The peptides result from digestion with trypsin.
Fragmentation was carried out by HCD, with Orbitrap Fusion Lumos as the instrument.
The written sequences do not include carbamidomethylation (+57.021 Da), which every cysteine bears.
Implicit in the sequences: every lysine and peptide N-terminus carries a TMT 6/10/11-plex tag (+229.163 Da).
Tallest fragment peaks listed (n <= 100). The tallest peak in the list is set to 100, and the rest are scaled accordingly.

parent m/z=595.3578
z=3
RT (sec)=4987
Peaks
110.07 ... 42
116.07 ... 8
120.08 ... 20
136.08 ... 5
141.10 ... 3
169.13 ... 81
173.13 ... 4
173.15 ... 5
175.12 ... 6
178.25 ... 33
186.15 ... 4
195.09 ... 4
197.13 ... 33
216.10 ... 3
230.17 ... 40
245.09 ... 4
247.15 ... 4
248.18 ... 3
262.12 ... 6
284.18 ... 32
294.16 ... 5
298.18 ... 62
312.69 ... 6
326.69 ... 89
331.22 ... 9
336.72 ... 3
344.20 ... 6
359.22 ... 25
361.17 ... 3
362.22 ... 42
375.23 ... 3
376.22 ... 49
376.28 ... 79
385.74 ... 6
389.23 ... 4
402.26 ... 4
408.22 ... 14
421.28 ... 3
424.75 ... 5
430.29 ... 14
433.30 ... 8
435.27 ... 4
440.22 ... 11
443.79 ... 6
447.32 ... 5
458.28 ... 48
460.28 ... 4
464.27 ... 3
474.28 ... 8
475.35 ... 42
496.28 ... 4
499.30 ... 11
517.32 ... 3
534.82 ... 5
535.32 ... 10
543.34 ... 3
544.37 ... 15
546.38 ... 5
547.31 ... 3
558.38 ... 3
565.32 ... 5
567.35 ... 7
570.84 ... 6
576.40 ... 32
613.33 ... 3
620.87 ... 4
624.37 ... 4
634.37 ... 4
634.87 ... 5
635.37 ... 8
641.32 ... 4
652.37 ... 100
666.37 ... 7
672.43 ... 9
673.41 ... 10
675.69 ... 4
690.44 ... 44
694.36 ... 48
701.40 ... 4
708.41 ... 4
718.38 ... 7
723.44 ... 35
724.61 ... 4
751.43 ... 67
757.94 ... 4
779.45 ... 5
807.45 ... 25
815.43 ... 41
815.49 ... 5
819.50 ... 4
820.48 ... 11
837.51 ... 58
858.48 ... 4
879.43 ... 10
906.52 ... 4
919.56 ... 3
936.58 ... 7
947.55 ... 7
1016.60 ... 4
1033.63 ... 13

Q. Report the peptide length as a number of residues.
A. Number of residues: 12.

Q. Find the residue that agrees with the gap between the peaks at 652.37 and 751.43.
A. The spacing comes out at 99.06. That corresponds to valine (V), residue mass 99.07.

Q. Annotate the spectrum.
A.
m/z 376.28: y1
m/z 475.35: y2
m/z 576.40: y3
m/z 690.44: y4
m/z 837.51: y5
m/z 936.58: y6
m/z 1033.63: y7
m/z 517.32: y7^2+
m/z 359.22: b1
m/z 458.28: b2
m/z 298.18: b3^2+
m/z 652.37: b4
m/z 326.69: b4^2+
m/z 751.43: b5
m/z 376.22: b5^2+
m/z 424.75: b6^2+
m/z 947.55: b7
m/z 474.28: b7^2+
m/z 558.38: y3-H2O
m/z 672.43: y4-H2O
m/z 673.41: y4-NH3
m/z 336.72: y4-H2O^2+
m/z 819.50: y5-H2O
m/z 820.48: y5-NH3
m/z 919.56: y6-NH3
m/z 1016.60: y7-NH3
m/z 331.22: a1
m/z 430.29: a2
m/z 567.35: a3
m/z 624.37: a4
m/z 723.44: a5
m/z 169.13: int(VP-CO)
m/z 195.09: int(HG)
m/z 197.13: int(VP)
m/z 216.10: int(NT)
m/z 247.15: int(VF)
m/z 262.12: int(FN)
m/z 294.16: int(VHG)
m/z 344.20: int(PVF)
m/z 110.07: immonium H
m/z 120.08: immonium F
m/z 230.17: whole tag

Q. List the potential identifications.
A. EVHGVPVFNTVK
Est. probability: 0.99

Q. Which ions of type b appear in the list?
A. b1, b2, b3, b4, b5, b6 and b7.

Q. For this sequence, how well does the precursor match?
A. Using the theoretical m/z of 595.3539, one obtains an error of +6.6 ppm.

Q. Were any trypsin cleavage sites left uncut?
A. No site was missed.